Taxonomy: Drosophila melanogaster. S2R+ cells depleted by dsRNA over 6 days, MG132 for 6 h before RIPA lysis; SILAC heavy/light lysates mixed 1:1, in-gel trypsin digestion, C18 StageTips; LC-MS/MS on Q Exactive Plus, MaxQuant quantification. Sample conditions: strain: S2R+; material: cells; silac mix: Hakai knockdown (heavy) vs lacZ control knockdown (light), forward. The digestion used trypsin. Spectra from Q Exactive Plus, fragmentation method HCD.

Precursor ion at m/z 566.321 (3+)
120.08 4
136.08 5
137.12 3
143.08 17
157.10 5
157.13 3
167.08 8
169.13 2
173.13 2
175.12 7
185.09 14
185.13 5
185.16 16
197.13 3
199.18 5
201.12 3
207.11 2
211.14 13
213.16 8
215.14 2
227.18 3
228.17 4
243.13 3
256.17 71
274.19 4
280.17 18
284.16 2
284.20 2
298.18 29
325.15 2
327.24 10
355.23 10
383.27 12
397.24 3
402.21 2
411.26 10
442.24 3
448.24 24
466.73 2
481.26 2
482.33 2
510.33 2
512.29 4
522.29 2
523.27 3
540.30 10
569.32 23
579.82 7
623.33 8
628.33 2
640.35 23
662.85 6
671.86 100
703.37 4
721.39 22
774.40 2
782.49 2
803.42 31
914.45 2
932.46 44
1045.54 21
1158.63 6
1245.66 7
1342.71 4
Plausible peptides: {"AAIVPSLIEYAGTHVR": "secure"}
PTMs: none; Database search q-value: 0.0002; Source protein: Vacuolar protein sorting-associated protein 45 (Vps45, Q9VHB5); Species: Drosophila melanogaster
Peaks accounted for: 136.08 [imm Y] | 143.08 [b2] | 157.10 [internal-PS-CO] | 157.13 [internal-AI-CO] | 167.08 [internal-PS-H2O] | 169.13 [internal-VP-CO] | 173.13 [internal-SL-CO] | 175.12 [y1] | 185.09 [internal-PS] | 185.13 [internal-AI] | 185.16 [internal-IV-CO] | 197.13 [internal-VP] | 199.18 [internal-LI-CO] | 201.12 [internal-SL] | 213.16 [internal-IV] | 215.14 [internal-IE-CO] | 227.18 [internal-LI] | 228.17 [a3] | 243.13 [internal-IE] | 256.17 [b3] | 274.19 [y2] | 280.17 [internal-PSL-H2O] | 284.16 [internal-VPS] | 284.20 [internal-AIV] | 298.18 [internal-PSL] | 327.24 [a4] | 355.23 [b4] | 397.24 [internal-IVPS] | 402.21 [y7++] | 411.26 [internal-PSLI] | 466.73 [y8++] | 481.26 [y13+++] | 512.29 [y4] | 523.27 [y9++] | 540.30 [internal-PSLIE] | 569.32 [y5] | 579.82 [y10++] | 623.33 [y11++] | 640.35 [y6] | 662.85 [y12-H2O++] | 671.86 [y12++] | 703.37 [internal-PSLIEY] | 721.39 [y13++] | 803.42 [y7] | 914.45 [y8-H2O] | 932.46 [y8] | 1045.54 [y9] | 1158.63 [y10] | 1245.66 [y11] | 1342.71 [y12]